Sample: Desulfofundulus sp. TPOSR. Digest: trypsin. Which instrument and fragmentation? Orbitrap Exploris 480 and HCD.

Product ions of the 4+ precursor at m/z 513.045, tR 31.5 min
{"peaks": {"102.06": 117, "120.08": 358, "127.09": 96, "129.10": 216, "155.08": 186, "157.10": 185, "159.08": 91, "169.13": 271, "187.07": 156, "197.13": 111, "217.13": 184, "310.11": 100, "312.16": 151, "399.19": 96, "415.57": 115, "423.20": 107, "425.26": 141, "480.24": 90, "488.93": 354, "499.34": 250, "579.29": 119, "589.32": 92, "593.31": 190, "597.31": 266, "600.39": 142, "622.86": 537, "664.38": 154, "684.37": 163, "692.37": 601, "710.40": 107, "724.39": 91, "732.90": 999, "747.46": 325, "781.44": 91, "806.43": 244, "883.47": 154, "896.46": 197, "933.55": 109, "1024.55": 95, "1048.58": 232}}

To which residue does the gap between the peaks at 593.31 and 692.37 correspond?
The observed gap, 99.06, agrees with the residue mass of valine (V), 99.07.

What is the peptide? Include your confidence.
GDHIIGVIPVDSVFTPVRK
Confidence: 0.99

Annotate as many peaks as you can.
b7 (692.37), y11 2+ (622.86), imm(F) (120.08), y6 (747.46), y4 (499.34), y9 (1048.58), y1-H2O (129.10), b6 (593.31), a7 (664.38), int. PVD (312.16), y5 (600.39), y11 3+ (415.57), y8 (933.55), b4 (423.20), int. PVDS (399.19)

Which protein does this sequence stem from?
DNA-directed RNA polymerase subunit alpha (rpoA, A0A6N7ILW8, Desulfofundulus thermobenzoicus), residues 158 to 176 (other genes whose proteins hold it: 1).

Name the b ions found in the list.
b4, b6 and b7.

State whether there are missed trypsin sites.
missed=1; after R18.

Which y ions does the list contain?
y4, y5, y6, y8, y9 and y11.